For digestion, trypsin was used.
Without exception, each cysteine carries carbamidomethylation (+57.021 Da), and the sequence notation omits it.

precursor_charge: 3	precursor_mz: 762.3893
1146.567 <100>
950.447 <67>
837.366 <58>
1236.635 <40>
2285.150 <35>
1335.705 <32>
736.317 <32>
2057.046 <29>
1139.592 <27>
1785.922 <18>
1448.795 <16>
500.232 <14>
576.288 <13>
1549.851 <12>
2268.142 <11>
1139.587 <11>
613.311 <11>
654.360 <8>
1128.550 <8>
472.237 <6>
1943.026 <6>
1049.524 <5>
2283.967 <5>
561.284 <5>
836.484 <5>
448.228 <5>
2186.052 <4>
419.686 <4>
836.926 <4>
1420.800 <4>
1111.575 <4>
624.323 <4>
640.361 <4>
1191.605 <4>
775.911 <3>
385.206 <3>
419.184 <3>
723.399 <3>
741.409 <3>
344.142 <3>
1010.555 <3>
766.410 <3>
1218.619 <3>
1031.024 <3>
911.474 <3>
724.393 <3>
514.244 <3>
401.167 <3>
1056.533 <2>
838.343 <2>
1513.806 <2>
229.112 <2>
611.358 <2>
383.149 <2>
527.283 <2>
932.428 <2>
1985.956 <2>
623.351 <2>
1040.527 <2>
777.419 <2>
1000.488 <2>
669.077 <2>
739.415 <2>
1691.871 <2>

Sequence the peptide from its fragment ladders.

Since the precursor at m/z 762.3893 has charge 3+, its neutral mass is 2284.146 Da.

From the C-terminus, the y series, with water plus one proton (19.018) as its origin:
y? 448.228: +429.210 = a gap, not read here
y? 576.288: +128.060 = Q
y? 736.317: +160.029 = C(+57.02)
y? 837.366: +101.049 = T
y? 950.447: +113.081 = L/I
y? 1049.524: +99.077 = V
y? 1146.567: +97.043 = P
y? 1785.922: +639.355 = a gap, not read here
y? 2057.046: +271.124 = tentatively D + R, order unknown
What is left from the last y ion to MH+: 228.11 = tentatively D + L/I, or E + V, or M + P, order unknown

b ladder from the N-terminus, baseline proton = 1.007:
b2 229.112: +228.105 = tentatively D + L/I, or E + V, or M + P, or N + N, order unknown
b3 344.142: +115.030 = D
b4 401.167: +57.025 = G
b5 500.232: +99.065 = V
b6 613.311: +113.079 = L/I
b7 741.409: +128.098 = K
b? 1010.555: +269.146 = a gap, not read here
b? 1139.592: +129.037 = E
b? 1236.635: +97.043 = P
b? 1335.705: +99.070 = V
b? 1448.795: +113.090 = L/I
b? 1549.851: +101.056 = T

Partial sequence: [gap 228.105]DGVLK[gap 269.146]EPVLTCQ[gap 429.210]. Leu and Ile weigh the same, so both are written L.

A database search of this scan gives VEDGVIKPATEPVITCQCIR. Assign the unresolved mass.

VE weighs 228.111, for the gap of 228.105.
PAT weighs 269.138, for the gap of 269.146.
C(+57.02)IR weighs 429.216, for the gap of 429.210.
The whole peptide comes to 2284.156 Da, against 2284.146 measured.

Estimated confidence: secure
Marked peaks: 229.112 is b2, 344.142 is b3, 383.149 is b4-H2O, 385.206 is DGVI internal, 401.167 is b4, 419.184 is y6(2+), 448.228 is y3, 472.237 is a5, 500.232 is b5, 561.284 is b11-H2O(2+), 576.288 is y4, 613.311 is b6, 723.399 is b7-H2O, 724.393 is b7-NH3, 736.317 is y5, 741.409 is b7, 766.410 is b15-H2O(2+), 836.926 is y14(2+), 837.366 is y6, 932.428 is y7-H2O, 950.447 is y7, 1010.555 is b10, 1049.524 is y8, 1128.550 is y9-H2O, 1139.592 is b11, 1146.567 is y9, 1218.619 is b12-H2O, 1236.635 is b12, 1335.705 is b13, 1420.800 is a14, 1448.795 is b14, 1549.851 is b15, 1691.871 is b16-H2O, 1785.922 is y15, 2057.046 is y18, 2186.052 is y19, 2285.150 is p